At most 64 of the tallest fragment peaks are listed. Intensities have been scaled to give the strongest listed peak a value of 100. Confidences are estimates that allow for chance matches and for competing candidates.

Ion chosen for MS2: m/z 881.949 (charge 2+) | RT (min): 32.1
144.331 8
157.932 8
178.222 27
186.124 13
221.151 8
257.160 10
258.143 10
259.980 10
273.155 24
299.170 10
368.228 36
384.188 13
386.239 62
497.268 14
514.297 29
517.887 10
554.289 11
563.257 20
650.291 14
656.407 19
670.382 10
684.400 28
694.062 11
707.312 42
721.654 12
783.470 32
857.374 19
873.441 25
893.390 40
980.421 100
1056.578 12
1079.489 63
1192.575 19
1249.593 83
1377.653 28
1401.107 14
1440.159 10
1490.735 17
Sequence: SGKLQGIVSWGSGC(cam)AQK [firm, 99%]
Matched intensity: 80% | Bond coverage: 10 of 16 | Neutral mass: 1761.883 Da
Ion assignments: 563.257 is y(5), 650.291 is y(6), 707.312 is y(7), 893.390 is y(8), 980.421 is y(9), 1079.489 is y(10), 1192.575 is y(11), 1249.593 is y(12), 1377.653 is y(13), 1490.735 is y(14), 273.155 is b(3), 386.239 is b(4), 514.297 is b(5), 684.400 is b(7), 783.470 is b(8), 1056.578 is b(10), 257.160 is y(2)-H2O, 258.143 is y(2)-NH3, 368.228 is b(4)-H2O, 497.268 is b(5)-NH3, 554.289 is b(6)-NH3, 656.407 is a(7), 186.124 is internal GK, 299.170 is internal LQG

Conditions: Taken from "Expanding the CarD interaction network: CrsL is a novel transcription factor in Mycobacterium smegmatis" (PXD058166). The sample was prepared from Mycolicibacterium smegmatis. Recorded for this sample: material: cells; genotype: CarD-FLAG; treatment: anhydrotetracycline induction; dose: 1 ng/mL anhydrotetracycline; time: exponential phase (6 h); medium: Middlebrook 7H9 with 0.2% glycerol and 0.05% Tween 80; extract: anti-FLAG immunoprecipitation eluate. Digested with trypsin. Acquired on Orbitrap Fusion Lumos with HCD.